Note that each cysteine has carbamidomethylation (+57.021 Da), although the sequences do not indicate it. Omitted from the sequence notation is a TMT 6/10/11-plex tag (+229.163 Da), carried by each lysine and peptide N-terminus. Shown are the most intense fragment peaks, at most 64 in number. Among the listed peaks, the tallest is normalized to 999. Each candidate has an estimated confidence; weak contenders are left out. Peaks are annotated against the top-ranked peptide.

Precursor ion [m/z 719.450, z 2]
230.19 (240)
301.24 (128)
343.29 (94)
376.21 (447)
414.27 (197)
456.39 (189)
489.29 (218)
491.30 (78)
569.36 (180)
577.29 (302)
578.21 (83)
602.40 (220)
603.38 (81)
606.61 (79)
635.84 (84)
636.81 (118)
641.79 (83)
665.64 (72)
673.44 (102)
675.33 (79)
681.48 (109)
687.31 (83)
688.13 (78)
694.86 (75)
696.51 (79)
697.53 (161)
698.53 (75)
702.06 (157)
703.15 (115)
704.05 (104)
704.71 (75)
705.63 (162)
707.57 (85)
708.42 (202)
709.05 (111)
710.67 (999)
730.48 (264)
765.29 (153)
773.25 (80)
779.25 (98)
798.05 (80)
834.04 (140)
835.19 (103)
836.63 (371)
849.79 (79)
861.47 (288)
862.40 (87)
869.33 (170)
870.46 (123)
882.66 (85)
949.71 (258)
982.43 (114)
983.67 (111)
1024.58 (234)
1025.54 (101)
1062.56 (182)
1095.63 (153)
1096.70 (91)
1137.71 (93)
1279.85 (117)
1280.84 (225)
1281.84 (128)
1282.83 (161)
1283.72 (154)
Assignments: 376.21 = y_1 | 489.29 = y_2 | 602.40 = y_3 | 673.44 = y_4 | 730.48 = y_5 | 861.47 = y_6 | 1024.58 = y_7 | 1137.71 = y_8 | 569.36 = y_8(2+) | 301.24 = b_1 | 414.27 = b_2 | 577.29 = b_3 | 708.42 = b_4 | 765.29 = b_5 | 1062.56 = b_8 | 710.67 = precursor-18(2+) | 578.21 = b_3 M+1 | 603.38 = y_3 M+1 | 862.40 = y_6 M+1 | 1025.54 = y_7 M+1
Rank 1: ALYMGALIK - very high, 99%
Modifications: only the fixed ones | Chemical formula: C62[13C]8H118N12[15N]2O15S | Explained intensity: 46% | Bonds covered: 8 of 8 | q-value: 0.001 | Taxon: Homo sapiens | Observed mass: 1436.885 Da | Order taken from the database: none

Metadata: Organism of origin: Homo sapiens. The sample: material: cells (streptavidin-enriched proximity-labeled proteins); genotype: doxycycline-inducible AT1R-APEX overexpression; extract: biotin-streptavidin enrichment; method: TMT multiplexed labeling, Orbitrap. The proteins had been digested by trypsin. Precursors were fragmented using CID. Fragment m/z values are accurate only to about 0.5.